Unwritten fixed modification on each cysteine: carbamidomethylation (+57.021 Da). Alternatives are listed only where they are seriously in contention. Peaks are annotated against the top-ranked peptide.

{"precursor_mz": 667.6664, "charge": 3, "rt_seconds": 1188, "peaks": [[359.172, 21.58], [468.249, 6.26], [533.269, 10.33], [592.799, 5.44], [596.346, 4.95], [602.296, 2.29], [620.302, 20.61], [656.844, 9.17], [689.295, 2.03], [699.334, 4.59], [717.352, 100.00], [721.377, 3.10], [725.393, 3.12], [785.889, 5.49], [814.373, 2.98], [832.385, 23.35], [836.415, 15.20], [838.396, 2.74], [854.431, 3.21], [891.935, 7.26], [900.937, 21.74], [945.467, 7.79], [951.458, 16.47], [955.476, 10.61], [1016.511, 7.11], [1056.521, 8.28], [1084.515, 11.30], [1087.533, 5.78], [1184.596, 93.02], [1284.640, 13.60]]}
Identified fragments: 533.269 is y5+, 620.302 is y6+ +S, 717.352 is y7+ +P, 832.385 is y8+ +D, 945.467 is y9+ +L, 1016.511 is y10+ +A, 1087.533 is y11+ +A, 1184.596 is y12+ +P, 592.799 is y12++, 656.844 is y13++ +K, 721.377 is y14++ +E, 785.889 is y15++ +E, 836.415 is y16++ +T, 900.937 is y17++ +E, 951.458 is y18++ +T, 689.295 is b6+, 1056.521 is b10+, 1284.640 is b12+ +LD, 602.296 is y6-H2O+, 699.334 is y7-H2O+, 814.373 is y8-H2O+, 891.935 is y17-H2O++, 468.249 is int(PAALD)
Best hit: VTETEEKPAALDPSSEAAR
Probability correct: 0.99
Other possibilities: none
Modified residues: none
Chemical formula: C83H137N23O34
Calculated mass: 1999.9698 Da
Precursor error: +3.8 ppm
Explained intensity: 87%
Bond coverage: 14 of 18
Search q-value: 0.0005
Neutral mass: 1999.977 Da
Order not fixed by the main ion series: S15-R19

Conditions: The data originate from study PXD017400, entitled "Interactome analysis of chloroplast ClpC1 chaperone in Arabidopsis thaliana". Organism of origin: Arabidopsis thaliana. The sample: material: rosette leaf, StrepTactin affinity eluate. Cleavage enzyme: trypsin. The data come from Q Exactive.